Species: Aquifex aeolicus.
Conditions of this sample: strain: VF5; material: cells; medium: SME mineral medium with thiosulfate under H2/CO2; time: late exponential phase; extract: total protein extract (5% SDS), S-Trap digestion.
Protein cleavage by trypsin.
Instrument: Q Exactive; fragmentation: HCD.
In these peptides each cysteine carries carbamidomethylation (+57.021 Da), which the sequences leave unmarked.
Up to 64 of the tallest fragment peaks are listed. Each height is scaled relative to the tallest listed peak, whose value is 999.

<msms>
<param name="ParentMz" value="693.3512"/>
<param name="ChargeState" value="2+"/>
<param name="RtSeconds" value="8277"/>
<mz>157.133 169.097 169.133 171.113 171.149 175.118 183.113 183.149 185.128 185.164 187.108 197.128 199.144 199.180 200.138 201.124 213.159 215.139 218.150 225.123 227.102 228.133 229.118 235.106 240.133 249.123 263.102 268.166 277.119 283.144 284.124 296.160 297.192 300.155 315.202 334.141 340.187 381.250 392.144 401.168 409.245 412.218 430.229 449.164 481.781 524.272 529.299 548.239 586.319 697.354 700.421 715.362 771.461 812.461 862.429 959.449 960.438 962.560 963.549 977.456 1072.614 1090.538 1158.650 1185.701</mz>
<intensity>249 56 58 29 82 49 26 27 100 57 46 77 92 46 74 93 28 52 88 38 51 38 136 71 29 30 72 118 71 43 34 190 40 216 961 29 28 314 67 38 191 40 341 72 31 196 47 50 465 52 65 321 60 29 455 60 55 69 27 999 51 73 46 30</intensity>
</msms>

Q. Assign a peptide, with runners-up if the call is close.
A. (-17.03)-QLAIDFEGVDPAK (almost certain, 99%)

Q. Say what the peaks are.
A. {"internal-LA-CO": 157.133, "internal-PA": 169.097, "internal-LA": 185.128, "a2": 197.128, "y2-H2O": 200.138, "y2-NH3": 201.124, "y2": 218.150, "b2": 225.123, "internal-ID": 229.118, "internal-DF-CO": 235.106, "internal-FE-CO": 249.123, "internal-DF": 263.102, "a3": 268.166, "internal-FE": 277.119, "internal-DPA": 284.124, "b3": 296.160, "y3-H2O": 297.192, "internal-AID": 300.155, "y3": 315.202, "internal-FEG": 334.141, "a4": 381.250, "internal-DFE": 392.144, "internal-EGVD": 401.168, "b4": 409.245, "y4-H2O": 412.218, "y4": 430.229, "internal-DFEG": 449.164, "b5": 524.272, "y5": 529.299, "y6": 586.319, "y7-H2O": 697.354, "y7": 715.362, "y8": 862.429, "y9-H2O": 959.449, "y9-NH3": 960.438, "y9": 977.456, "y10": 1090.538}

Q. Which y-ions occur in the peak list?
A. y2, y3, y4, y5, y6, y7, y8, y9 and y10.

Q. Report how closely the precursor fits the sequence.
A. The m/z should be 693.3510 in theory, so the error is +0.3 ppm.

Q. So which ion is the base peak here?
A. The signal at m/z 977.456 corresponds to y9, namely the last 9 residues (DFEGVDPAK), charge 1+.